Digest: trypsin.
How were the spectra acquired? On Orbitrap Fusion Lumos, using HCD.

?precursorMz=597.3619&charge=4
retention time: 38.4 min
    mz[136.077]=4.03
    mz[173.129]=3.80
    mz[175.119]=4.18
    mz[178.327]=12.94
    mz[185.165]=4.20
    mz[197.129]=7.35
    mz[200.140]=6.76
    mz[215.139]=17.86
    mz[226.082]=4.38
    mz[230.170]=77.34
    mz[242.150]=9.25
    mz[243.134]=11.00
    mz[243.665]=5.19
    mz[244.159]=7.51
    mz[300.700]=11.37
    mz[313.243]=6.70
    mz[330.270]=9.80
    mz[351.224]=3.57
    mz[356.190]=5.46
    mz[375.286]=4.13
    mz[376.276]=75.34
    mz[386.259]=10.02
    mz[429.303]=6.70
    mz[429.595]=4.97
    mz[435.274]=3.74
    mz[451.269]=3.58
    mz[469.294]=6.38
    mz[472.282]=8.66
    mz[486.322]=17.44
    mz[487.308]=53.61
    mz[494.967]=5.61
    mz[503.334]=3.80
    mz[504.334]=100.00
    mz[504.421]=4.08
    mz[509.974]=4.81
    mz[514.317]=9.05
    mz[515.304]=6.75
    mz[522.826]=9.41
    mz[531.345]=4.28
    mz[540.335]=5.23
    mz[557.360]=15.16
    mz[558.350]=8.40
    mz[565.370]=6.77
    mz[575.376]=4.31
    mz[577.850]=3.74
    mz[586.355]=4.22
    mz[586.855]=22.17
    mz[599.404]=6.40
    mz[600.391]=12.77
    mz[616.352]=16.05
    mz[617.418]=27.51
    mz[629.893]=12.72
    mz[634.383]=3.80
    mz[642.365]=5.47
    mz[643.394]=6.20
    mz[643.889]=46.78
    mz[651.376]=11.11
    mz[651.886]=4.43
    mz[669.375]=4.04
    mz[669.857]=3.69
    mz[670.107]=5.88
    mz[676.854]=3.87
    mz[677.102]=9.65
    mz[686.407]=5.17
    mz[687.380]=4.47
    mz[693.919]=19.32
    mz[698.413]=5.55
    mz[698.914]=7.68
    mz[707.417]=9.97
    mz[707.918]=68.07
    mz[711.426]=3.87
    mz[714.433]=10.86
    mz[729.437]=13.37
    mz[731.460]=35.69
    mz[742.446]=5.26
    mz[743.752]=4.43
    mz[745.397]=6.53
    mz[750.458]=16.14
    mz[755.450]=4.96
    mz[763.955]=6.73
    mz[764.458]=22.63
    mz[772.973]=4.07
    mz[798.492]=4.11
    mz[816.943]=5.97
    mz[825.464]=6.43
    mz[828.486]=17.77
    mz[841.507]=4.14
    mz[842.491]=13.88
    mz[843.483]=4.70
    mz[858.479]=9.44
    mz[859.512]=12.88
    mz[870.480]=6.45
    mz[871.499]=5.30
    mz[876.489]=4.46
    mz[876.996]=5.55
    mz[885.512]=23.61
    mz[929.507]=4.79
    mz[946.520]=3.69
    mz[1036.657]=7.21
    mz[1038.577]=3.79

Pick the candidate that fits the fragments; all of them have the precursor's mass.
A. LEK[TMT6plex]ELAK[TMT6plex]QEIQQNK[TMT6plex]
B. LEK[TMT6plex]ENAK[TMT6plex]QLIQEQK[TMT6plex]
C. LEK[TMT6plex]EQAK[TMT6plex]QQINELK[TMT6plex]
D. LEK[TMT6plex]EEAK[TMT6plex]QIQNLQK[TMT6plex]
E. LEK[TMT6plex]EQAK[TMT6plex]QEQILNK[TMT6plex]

Answer D: LEK[TMT6plex]EEAK[TMT6plex]QIQNLQK[TMT6plex]. Count the b and y ions that match: 9 for A, 7 for B, 7 for C, 19 for D and 7 for E.

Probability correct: 99%
Peak assignments:
mz,ion
215.139,a2
230.170,intact tag
242.150,QI internal
243.134,b2
244.159,y2-NH3^2+
300.700,b3^2+
356.190,IQN internal
376.276,y1
429.303,AK[TMT6plex] internal
429.595,b7^3+
472.282,b8^3+
486.322,y2-H2O
487.308,y2-NH3
504.334,y2
509.974,b9^3+
557.360,AK[TMT6plex]Q internal
599.404,y3-H2O
600.391,b3
616.352,EK[TMT6plex]E internal
617.418,y3
643.889,b7^2+
686.407,EAK[TMT6plex]Q internal
698.914,b8-H2O^2+
707.918,b8^2+
711.426,b4-H2O
714.433,y4-NH3
729.437,b4
731.460,y4
745.397,EK[TMT6plex]EE internal
755.450,b9-H2O^2+
764.458,b9^2+
828.486,b10^2+
842.491,y5-NH3
858.479,b5
859.512,y5
876.996,b11-NH3^2+
885.512,b11^2+
929.507,b6